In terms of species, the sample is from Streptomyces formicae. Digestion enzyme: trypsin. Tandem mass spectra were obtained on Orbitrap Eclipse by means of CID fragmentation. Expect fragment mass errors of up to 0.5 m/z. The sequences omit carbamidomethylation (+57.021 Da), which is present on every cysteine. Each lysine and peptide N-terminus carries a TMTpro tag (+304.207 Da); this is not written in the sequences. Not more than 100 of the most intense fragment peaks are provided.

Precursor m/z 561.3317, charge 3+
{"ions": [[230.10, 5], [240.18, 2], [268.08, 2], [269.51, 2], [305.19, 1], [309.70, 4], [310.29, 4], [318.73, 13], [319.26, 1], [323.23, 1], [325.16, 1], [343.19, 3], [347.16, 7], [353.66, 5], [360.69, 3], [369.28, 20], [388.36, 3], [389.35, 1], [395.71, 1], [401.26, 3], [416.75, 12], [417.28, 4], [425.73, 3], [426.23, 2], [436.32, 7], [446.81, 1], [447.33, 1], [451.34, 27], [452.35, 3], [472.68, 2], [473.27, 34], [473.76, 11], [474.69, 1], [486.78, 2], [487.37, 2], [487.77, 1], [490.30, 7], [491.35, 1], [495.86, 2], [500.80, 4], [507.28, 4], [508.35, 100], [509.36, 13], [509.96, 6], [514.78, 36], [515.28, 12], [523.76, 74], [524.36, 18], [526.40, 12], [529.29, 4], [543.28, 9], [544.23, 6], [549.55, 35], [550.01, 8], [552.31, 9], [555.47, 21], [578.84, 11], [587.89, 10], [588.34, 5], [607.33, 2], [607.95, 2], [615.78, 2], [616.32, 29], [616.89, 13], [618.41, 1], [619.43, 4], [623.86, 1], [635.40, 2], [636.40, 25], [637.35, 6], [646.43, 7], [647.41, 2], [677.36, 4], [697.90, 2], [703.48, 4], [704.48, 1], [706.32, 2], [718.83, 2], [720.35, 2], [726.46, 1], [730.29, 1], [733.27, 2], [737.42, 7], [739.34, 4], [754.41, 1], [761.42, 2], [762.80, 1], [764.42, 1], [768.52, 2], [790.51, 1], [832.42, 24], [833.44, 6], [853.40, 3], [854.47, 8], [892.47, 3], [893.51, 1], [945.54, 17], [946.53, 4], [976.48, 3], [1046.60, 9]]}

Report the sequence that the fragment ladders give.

Converting the precursor at m/z 561.3317 (3+) to neutral mass gives 1680.973 Da.

y series (read from the C-terminus; start 19.018, water plus a proton):
y1 451.34: +432.32 = K(+304.21)
y2 508.35: +57.01 = G
y3 636.40: +128.05 = Q
y4 737.42: +101.02 = T
From the final y ion to the whole peptide (MH+): 944.56 = residues left unassigned

The b ladder begins at 1.007 (a proton) and is read from the N-terminus:
b1 436.32: +435.31 = M with the terminal +304.21
b3 646.43: +210.11 = a gap that may be L/I + P (this step gives no order)
b4 703.48: +57.05 = G
b5 832.42: +128.94 = E
b6 945.54: +113.12 = L/I
b7 1046.60: +101.06 = T
Whole peptide (MH+, less water) minus the last b ion: 617.37 = residues left unassigned

Putting the steps together: M[210.11 Da]GELTQGK. This is not a full sequence. Mass does not tell L from I, so L stands for either.

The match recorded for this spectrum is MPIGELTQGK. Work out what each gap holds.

210.11 Da is PI, whose residues add up to 210.137.
Whole peptide: calculated 1680.973 Da, measured 1680.973.

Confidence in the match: high
Fragment ions: 318.73 is y3++, 369.28 is y4++, 416.75 is b5++ or y5-H2O++, 425.73 is y5++, 436.32 is b1, 451.34 is y1, 452.35 is y1 isotope, 473.27 is b6++, 508.35 is y2, 509.36 is y2 isotope, 514.78 is b7-H2O++, 523.76 is b7++, 555.47 is prec-H2O+++, 578.84 is b8-H2O++, 587.89 is b8++, 607.33 is b9-H2O++, 616.32 is b9++, 636.40 is y3, 637.35 is y3 isotope, 646.43 is b3, 647.41 is b3 isotope, 703.48 is b4, 704.48 is b4 isotope, 737.42 is y4, 832.42 is b5, 833.44 is b5 isotope, 945.54 is b6, 946.53 is b6 isotope, 1046.60 is b7